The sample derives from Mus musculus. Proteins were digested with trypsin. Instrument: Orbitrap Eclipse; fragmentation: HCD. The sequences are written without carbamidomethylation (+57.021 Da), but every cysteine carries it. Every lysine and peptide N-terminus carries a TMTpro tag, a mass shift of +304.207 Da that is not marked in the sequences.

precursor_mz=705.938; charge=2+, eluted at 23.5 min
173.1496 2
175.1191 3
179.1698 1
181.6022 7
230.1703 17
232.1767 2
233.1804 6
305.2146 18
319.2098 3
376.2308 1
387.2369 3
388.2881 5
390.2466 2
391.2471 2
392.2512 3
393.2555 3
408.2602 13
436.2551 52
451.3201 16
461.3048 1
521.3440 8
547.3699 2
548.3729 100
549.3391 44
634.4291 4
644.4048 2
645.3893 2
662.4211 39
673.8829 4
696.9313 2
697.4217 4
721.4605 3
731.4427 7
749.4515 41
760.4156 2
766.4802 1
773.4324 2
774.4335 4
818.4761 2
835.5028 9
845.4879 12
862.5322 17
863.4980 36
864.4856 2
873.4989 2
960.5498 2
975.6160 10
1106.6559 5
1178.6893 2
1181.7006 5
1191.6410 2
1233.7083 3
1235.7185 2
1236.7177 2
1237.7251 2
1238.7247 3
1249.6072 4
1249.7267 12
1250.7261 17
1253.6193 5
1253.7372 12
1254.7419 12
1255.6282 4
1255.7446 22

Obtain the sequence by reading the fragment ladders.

Neutral mass 1409.861 Da (precursor m/z 705.938, 2+).

y series, read from the C-terminus, beginning at water plus a proton (19.018):
y1 451.3201: +432.3023 = K(+304.21)
y2 548.3729: +97.0528 = P
y 862.5322: +314.1593 = a gap, not read here
y 975.6160: +113.0838 = L/I
From the final y ion to the whole peptide (MH+): 435.25 = M with the terminal +304.21

Beginning at a proton (1.007), read the b ions from the N-terminus:
b1 436.2551: +435.2478 = M with the terminal +304.21
b2 549.3391: +113.0840 = L/I
b3 662.4211: +113.0820 = L/I
b4 749.4515: +87.0304 = S
b5 863.4980: +114.0465 = N
b6 960.5498: +97.0518 = P
Last b ion to whole peptide (MH+, less water): 432.31 = K(+304.21)

Matched peptide: MILSNPK. Calculated mass: 1409.856 Da. These steps cannot tell L from I.

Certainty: very likely
Matched peaks:
| m/z | ion |
|---|---|
| 548.3729 | y2 |
| 436.2551 | b1 |
| 549.3391 | b2 |
| 749.4515 | b4 |
| 662.4211 | b3 |
| 863.4980 | b5 |
| 305.2146 | intact tag |
| 862.5322 | y5 |
| 451.3201 | y1 |
| 408.2602 | a1 |
| 845.4879 | b5-H2O |
| 975.6160 | y6 |
| 835.5028 | a5 |
| 521.3440 | a2 |
| 731.4427 | b4-H2O |
| 634.4291 | a3 |
| 697.4217 | precursor-NH3^2 |
| 721.4605 | a4 |
| 645.3893 | y3-NH3 |
| 644.4048 | y3-H2O |
| 960.5498 | b6 |
| 696.9313 | precursor-H2O^2 |